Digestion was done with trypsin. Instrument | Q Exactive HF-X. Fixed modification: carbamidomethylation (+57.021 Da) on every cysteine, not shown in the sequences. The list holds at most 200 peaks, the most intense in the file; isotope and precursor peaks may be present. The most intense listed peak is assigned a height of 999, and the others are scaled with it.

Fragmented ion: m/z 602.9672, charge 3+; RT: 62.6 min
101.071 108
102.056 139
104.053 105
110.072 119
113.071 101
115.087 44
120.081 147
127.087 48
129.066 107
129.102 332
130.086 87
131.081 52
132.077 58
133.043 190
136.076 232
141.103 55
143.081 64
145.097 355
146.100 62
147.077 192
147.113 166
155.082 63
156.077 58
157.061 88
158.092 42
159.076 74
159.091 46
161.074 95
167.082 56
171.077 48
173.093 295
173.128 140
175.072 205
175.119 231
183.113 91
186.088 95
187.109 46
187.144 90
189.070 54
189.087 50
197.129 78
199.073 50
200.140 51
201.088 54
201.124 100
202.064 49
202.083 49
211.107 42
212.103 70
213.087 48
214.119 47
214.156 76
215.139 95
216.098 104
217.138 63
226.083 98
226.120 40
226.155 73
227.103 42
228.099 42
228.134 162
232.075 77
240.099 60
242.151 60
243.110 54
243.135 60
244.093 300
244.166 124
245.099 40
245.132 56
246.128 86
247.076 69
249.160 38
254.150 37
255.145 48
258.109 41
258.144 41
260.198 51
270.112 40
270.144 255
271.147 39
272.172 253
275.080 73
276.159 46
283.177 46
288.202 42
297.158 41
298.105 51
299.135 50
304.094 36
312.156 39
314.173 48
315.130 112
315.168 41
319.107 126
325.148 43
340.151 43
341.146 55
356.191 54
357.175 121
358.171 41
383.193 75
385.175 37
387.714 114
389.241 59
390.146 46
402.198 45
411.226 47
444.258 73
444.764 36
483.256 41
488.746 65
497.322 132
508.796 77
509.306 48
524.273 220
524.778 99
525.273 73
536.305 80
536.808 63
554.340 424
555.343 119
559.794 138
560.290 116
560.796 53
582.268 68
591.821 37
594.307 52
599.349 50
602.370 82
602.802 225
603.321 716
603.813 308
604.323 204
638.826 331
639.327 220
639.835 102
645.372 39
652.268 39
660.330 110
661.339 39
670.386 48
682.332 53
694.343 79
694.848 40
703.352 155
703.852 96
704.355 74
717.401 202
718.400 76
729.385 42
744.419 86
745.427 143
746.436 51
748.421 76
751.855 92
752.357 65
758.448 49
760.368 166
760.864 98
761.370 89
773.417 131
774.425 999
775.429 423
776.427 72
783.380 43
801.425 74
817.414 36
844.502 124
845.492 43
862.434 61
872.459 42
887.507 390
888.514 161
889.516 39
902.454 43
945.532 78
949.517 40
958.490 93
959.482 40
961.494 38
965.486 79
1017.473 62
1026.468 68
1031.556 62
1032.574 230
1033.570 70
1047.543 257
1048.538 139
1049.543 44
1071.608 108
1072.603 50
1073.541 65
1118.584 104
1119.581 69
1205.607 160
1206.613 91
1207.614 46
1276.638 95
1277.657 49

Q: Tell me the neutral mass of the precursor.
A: 1805.880 Da; that is (m/z − 1.00728) times 3.

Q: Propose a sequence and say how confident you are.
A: SSLNEASACIGYGPKPR
Confidence in the match: near certain
Not ruled out: -

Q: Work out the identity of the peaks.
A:
y1: 175.119
y2: 272.172
y4: 497.322
y4 2+: 249.160
y5: 554.340
y6: 717.401
y7: 774.425
y7 2+: 387.714
y8: 887.507
y8 2+: 444.258
y9: 1047.543
y9 2+: 524.273
y10: 1118.584
y10 2+: 559.794
y11: 1205.607
y12: 1276.638
y12 2+: 638.826
y13 2+: 703.352
y14 2+: 760.368
b2: 175.072
b4: 402.198
y1-NH3: 158.092
y2-NH3: 255.145
y11-H2O 2+: 594.307
y13-H2O 2+: 694.343
y14-NH3 2+: 751.855
b2-H2O: 157.061
b3-H2O: 270.144
b4-NH3: 385.175
a2: 147.077
int. GP-CO: 127.087
int. AS-CO: 131.081
int. GP: 155.082
int. AS: 159.076
int. EA-CO: 173.093
int. SL-CO: 173.128
int. SL-H2O: 183.113
int. LN-CO: 200.140
int. EA: 201.088
int. SL: 201.124
int. NE-CO: 216.098
int. NE-H2O: 226.083
int. PK: 226.155
int. LN: 228.134
int. AC: 232.075
int. NE: 244.093
int. GPK: 283.177
int. SLN-H2O: 297.158
int. NEA: 315.130
int. SLN: 315.168
int. SAC: 319.107
int. LNE: 357.175
int. ASAC: 390.146
immonium E: 102.056
immonium C(cam): 133.043
immonium Y: 136.076
int. NE isotope: 245.099
b3-H2O isotope: 271.147
y8 2+ isotope: 444.764
y9 2+ isotope: 524.778
y5 isotope: 555.343
y12 2+ isotope: 639.327
y13-H2O 2+ isotope: 694.848
y13 2+ isotope: 703.852
y13 2+ 2nd isotope: 704.355
y6 isotope: 718.400
y14-NH3 2+ isotope: 752.357
y14 2+ isotope: 760.864
y14 2+ 2nd isotope: 761.370
y7 isotope: 775.429
y7 2nd isotope: 776.427
y8 isotope: 888.514
y8 2nd isotope: 889.516
y9 isotope: 1048.538
y9 2nd isotope: 1049.543
y10 isotope: 1119.581
y11 isotope: 1206.613
y11 2nd isotope: 1207.614